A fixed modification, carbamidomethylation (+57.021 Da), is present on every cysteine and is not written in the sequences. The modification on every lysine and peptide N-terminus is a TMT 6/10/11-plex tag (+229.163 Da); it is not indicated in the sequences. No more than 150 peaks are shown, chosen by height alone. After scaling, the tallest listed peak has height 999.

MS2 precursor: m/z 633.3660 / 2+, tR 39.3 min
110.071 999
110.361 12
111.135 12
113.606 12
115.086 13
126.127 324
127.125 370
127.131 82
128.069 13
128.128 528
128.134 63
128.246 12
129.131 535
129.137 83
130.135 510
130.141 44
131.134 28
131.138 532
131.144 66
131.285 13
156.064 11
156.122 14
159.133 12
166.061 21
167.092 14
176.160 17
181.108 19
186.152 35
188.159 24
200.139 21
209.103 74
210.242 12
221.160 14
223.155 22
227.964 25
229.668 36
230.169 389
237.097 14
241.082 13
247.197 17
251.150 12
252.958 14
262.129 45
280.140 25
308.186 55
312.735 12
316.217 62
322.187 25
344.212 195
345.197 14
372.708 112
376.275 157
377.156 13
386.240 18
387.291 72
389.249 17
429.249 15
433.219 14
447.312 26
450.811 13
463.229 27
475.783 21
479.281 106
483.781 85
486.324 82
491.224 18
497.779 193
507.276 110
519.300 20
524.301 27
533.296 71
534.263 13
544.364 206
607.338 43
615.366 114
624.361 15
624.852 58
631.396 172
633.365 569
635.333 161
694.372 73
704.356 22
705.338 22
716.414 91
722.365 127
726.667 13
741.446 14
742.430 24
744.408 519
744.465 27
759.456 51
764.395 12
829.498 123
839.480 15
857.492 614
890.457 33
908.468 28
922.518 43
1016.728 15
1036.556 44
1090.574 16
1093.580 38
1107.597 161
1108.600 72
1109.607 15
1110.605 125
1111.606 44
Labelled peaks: 376.275 y1, 447.312 y2, 544.364 y3, 631.396 y4, 759.456 y5, 922.518 y6, 344.212 b1, 507.276 b2, 635.333 b3, 722.365 b4, 890.457 b6, 741.446 y5-H2O, 742.430 y5-NH3, 704.356 b4-H2O, 705.338 b4-NH3, 316.217 a1, 479.281 a2, 607.338 a3, 694.372 a4, 624.361 precursor-H2O^2, 624.852 precursor-NH3^2, 633.365 precursor^2, 230.169 whole tag, 126.127 reporter, 127.125 reporter, 127.131 reporter, 128.128 reporter, 128.134 reporter, 129.131 reporter, 129.137 reporter, 130.135 reporter, 130.141 reporter, 131.134 reporter, 131.138 reporter, 131.144 reporter
Top hit: NYQSPAK (very strong, 99%)
Elemental formula: C51[13C]8H94N12[15N]2O16
Theoretical neutral mass: 1264.7181 Da
Precursor mass error: -0.5 ppm
Protein match: BRWD3 (BRWD3, Q9VC96)
Protein positions: 1901-1907
Order taken from the database: none

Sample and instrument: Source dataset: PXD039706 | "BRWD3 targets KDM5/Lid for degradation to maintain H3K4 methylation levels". Organism(s): Drosophila melanogaster. Conditions of this sample: material: embryos; time: 18-24 h after egg laying; extract: anti-HA immunoprecipitation; mixed conditions: BRWD3-HA IP and Oregon-R control IP, 3 replicates each. The proteins had been digested by trypsin. MS2 spectra: HCD, acquired on Orbitrap Fusion.